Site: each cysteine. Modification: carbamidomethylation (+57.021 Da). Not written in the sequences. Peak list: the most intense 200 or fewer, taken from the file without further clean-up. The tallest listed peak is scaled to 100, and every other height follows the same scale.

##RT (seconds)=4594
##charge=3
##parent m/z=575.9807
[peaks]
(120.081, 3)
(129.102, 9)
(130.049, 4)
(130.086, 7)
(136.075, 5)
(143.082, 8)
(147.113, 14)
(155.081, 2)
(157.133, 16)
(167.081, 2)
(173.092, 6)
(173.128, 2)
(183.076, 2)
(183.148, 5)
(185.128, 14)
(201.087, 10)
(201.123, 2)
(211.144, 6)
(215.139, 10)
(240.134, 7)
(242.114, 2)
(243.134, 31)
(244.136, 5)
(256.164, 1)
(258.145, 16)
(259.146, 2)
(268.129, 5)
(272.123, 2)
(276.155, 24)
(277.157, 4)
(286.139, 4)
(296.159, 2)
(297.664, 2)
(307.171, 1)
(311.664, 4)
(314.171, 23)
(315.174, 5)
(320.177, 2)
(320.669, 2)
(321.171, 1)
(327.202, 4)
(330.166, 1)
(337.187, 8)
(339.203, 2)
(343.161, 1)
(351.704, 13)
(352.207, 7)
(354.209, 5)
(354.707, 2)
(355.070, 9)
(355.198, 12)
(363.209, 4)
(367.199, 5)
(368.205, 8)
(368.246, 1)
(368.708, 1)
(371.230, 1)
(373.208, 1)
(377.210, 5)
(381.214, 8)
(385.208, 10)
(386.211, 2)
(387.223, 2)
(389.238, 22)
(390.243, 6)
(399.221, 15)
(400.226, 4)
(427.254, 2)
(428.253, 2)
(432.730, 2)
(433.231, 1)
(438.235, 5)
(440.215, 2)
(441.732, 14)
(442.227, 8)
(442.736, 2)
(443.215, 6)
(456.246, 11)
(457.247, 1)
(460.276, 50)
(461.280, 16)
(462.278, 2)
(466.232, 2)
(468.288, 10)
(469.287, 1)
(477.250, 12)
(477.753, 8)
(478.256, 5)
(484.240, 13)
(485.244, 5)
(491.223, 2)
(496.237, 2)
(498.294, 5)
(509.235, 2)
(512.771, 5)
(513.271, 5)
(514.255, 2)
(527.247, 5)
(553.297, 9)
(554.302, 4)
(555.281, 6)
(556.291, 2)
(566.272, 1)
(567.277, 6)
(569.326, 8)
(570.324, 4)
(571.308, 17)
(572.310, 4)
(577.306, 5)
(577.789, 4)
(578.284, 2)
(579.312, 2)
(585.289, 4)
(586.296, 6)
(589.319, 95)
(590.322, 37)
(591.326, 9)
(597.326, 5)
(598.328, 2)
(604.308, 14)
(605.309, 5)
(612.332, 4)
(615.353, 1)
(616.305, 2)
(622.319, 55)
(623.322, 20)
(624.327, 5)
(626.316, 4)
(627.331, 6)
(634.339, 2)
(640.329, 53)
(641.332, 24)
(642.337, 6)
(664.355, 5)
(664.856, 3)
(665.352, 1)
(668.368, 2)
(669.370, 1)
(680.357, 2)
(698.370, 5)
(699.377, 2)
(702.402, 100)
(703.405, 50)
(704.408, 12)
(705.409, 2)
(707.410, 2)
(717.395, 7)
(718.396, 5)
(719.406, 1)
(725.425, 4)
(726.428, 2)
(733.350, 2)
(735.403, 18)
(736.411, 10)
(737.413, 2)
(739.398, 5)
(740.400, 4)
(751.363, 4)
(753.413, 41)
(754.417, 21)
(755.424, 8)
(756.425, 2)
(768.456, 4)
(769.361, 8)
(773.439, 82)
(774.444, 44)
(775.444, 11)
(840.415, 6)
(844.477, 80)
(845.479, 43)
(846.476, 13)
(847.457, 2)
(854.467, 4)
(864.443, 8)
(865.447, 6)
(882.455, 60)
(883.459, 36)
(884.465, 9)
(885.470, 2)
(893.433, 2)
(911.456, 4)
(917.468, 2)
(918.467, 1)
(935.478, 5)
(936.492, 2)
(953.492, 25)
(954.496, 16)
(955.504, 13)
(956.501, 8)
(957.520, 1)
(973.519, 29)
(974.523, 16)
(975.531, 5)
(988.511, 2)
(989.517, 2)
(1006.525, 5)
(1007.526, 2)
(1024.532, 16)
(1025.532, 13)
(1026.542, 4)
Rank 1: IPSTPGSLEAALEALEK [0.80]; else PISTPGSLEAALEALEK [0.15]
These differ by one swap of neighbours.
Precursor neutral mass: 1724.920 Da
Marked peaks, assuming the first:
129.102,y1-H2O
130.086,y1-NH3
143.082,int. AA
147.113,y1
155.081,int. PG
157.133,int. AL-CO
173.092,int. EA-CO
173.128,int. SL-CO
183.076,int. EA-H2O
183.148,a2
185.128,int. AL
201.087,int. EA
201.123,int. SL
211.144,b2
215.139,int. LE-CO
242.114,int. PGS
243.134,int. LE
244.136,int. LE isotope
256.164,int. AAL
258.145,y2-H2O
259.146,y2-H2O isotope
268.129,int. PST-H2O
272.123,int. EAA
276.155,y2
277.157,y2 isotope
286.139,int. PST
296.159,int. LEA-H2O
314.171,int. LEA
315.174,int. LEA isotope
330.166,int. SLE
343.161,int. STPG
351.704,y6^2+
352.207,y6^2+ isotope
355.198,int. PGSL
371.230,y3-H2O
381.214,b4-H2O
385.208,int. LEAA
386.211,int. LEAA isotope
387.223,y7^2+
389.238,y3
390.243,y3 isotope
399.221,b4
400.226,b4 isotope
427.254,int. LEAL
440.215,int. PSTPG
443.215,int. EALE
460.276,y4
461.280,y4 isotope
484.240,int. PGSLE
485.244,int. PGSLE isotope
527.247,int. PSTPGS
553.297,b6
554.302,b6 isotope
571.308,y5-H2O
572.310,y5-H2O isotope
589.319,y5
590.322,y5 isotope
591.326,y5 2nd isotope
612.332,a7
622.319,b7-H2O
623.322,b7-H2O isotope
624.327,b7-H2O 2nd isotope
640.329,b7
641.332,b7 isotope
642.337,b7 2nd isotope
664.355,y13^2+
664.856,y13^2+ isotope
665.352,y13^2+ 2nd isotope
702.402,y6
703.405,y6 isotope
704.408,y6 2nd isotope
705.409,y6 3rd isotope
735.403,b8-H2O
736.411,b8-H2O isotope
737.413,b8-H2O 2nd isotope
753.413,b8
754.417,b8 isotope
755.424,b8 2nd isotope
756.425,b8 3rd isotope
773.439,y7
774.444,y7 isotope
775.444,y7 2nd isotope
844.477,y8
845.479,y8 isotope
846.476,y8 2nd isotope
864.443,b9-H2O
865.447,b9-H2O isotope
882.455,b9
883.459,b9 isotope
884.465,b9 2nd isotope
885.470,b9 3rd isotope
935.478,b10-H2O
953.492,b10
954.496,b10 isotope
955.504,b10 2nd isotope
956.501,b10 3rd isotope
973.519,y9
974.523,y9 isotope
975.531,y9 2nd isotope
1006.525,b11-H2O
1007.526,b11-H2O isotope
1024.532,b11
1025.532,b11 isotope
1026.542,b11 2nd isotope

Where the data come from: The sample material stems from Synechocystis sp. PCC 6803 substr. GT-S. The study aims to model the structure of the cyanobacterial phycobilisome core and its coupling to the photosystems. Isolated phycobilisome core preparations were cross-linked with an isotope-coded cross-linker, and the cross-links were identified by mass spectrometry. The cross-link restraints were combined with homology modeling. Experimental condition: treatment: BS3 chemical cross-linking. Enzymatic digestion was performed using trypsin. Data acquired on Q Exactive HF.